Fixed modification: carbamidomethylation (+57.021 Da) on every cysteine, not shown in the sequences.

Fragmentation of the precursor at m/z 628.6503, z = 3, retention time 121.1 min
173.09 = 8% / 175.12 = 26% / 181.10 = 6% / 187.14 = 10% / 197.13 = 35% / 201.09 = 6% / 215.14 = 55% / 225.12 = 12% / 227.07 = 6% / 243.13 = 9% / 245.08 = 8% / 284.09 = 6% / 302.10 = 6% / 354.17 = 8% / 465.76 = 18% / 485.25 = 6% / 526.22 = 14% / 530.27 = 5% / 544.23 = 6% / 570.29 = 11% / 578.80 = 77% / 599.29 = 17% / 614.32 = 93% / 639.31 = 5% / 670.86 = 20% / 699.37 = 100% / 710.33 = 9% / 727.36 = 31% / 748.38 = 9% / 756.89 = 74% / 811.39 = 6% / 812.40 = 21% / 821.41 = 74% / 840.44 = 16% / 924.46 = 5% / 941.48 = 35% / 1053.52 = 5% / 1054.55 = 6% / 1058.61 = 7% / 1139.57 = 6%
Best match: ELEDGLAPELREELDR (99%)
Molecular formula: C79H130N22O31 | Theoretical neutral mass: 1882.9272 Da | Bonds covered: 9 of 15 | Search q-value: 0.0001 | Source protein: Bacterial proteasome activator (bpa, P9WKX3) | Organism: Mycobacterium tuberculosis | Measured neutral mass: 1882.929 Da
Peak annotations:
- y1, 175.12
- a2, 215.14
- b2-H2O, 225.12
- int. ED-H2O, 227.07
- b2, 243.13
- int. ED, 245.08
- int. EDG-H2O, 284.09
- int. EDG, 302.10
- b3-H2O, 354.17
- y7(2+), 465.76
- b5-H2O, 526.22
- y8(2+), 530.27
- y9-NH3(2+), 570.29
- y9(2+), 578.80
- y10(2+), 614.32
- y11(2+), 670.86
- y12(2+), 699.37
- b7-H2O, 710.33
- y13-NH3(2+), 748.38
- y13(2+), 756.89
- y14-H2O(2+), 812.40
- y14(2+), 821.41
- y9-NH3, 1139.57
Another precursor seems to contribute: AENQTLATITLQNYFR (3+, m/z 628.33): b2 201.09, y3 485.25, y4 599.29, y5 727.36, y6 840.44, y7 941.48

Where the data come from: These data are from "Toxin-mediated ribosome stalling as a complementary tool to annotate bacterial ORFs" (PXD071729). Organism: Mycobacterium tuberculosis H37Rv. Digestion was done with trypsin. The mass spectrometer was Orbitrap Eclipse.